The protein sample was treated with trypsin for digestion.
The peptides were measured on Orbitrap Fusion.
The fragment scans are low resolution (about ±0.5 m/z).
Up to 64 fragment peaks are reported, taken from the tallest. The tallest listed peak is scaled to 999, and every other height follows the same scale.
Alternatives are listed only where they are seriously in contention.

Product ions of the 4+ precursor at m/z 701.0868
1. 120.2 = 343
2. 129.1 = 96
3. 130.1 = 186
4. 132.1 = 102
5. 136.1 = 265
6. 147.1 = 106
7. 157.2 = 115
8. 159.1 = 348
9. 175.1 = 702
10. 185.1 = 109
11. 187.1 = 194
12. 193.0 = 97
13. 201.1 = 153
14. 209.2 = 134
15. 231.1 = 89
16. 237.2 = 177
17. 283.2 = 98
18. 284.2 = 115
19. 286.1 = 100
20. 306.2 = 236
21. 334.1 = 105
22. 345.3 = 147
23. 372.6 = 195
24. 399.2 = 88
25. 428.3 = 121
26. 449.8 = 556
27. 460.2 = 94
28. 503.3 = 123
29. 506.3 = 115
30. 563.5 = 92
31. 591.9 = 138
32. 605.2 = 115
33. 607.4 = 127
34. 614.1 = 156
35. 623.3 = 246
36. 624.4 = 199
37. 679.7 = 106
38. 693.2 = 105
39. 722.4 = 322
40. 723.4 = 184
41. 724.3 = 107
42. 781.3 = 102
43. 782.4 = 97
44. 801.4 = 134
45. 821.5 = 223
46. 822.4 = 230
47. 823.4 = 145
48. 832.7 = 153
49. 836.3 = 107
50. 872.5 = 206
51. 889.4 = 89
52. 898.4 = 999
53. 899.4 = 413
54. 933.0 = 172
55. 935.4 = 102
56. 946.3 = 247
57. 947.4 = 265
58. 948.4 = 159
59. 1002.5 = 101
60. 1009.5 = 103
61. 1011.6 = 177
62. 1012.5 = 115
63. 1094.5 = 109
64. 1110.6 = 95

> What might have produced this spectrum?
FWGDENRPAWAETMVIPGHEFVGR
Confidence: very strong, 98%

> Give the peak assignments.
y1 175.1 | y5 607.4 | y7 801.4 | y8 898.4 | y8(2+) 449.8 | y9 1011.6 | y10 1110.6 | b2 334.1 | b8 1002.5 | y4-H2O 460.2 | a2 306.2 | b4 or y9(2+) 506.3 | Imm-F 120.2 | Imm-W 159.1 | y8 iso1 899.4 | y9 iso1 1012.5

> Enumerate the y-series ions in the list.
y1, y5, y7, y8, y9 and y10.

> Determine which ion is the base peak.
m/z 898.4: y8, the last 8 residues (PGHEFVGR), charge 1+.

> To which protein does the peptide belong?
Erythritol/L-threitol dehydrogenase (eltD, A0QXD8), residues 58 to 81.

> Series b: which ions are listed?
b2 and b8.